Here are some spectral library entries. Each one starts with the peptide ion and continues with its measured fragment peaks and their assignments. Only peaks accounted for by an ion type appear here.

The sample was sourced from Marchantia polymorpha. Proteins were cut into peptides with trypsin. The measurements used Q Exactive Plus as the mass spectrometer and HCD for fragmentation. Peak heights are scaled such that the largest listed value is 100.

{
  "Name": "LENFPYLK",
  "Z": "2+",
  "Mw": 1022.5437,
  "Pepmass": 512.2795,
  "peaks": [[102.055,12.1,"E immonium"],[120.081,26.0,"F immonium"],[129.102,18.8,"y1-H2O"],[130.086,14.0,"y1-NH3"],[136.076,9.8,"Y immonium"],[147.113,19.3,"y1"],[215.139,100.0,"a2"],[226.081,3.6,"internal EN-H2O"],[233.127,8.3,"internal PY-CO"],[234.123,11.2,"internal NF-CO"],[242.187,3.7,"y2-H2O"],[243.133,48.0,"b2"],[244.092,5.1,"internal EN"],[260.197,18.7,"y2"],[261.123,22.4,"internal PY"],[262.118,7.5,"internal NF"],[357.176,11.2,"b3"],[359.170,6.7,"internal NFP"],[374.209,15.8,"internal PYL"],[391.162,3.5,"internal ENF"],[408.190,3.2,"internal FPY"],[423.260,7.5,"y3"],[520.312,88.1,"y4"],[522.230,3.4,"internal NFPY"],[667.380,20.6,"y5"],[764.391,9.9,"y6-NH3"],[781.422,68.1,"y6"],[892.455,10.9,"y7-H2O"],[893.439,3.0,"y7-NH3"],[910.465,40.9,"y7"]]
}
Confidence in the match: 0.99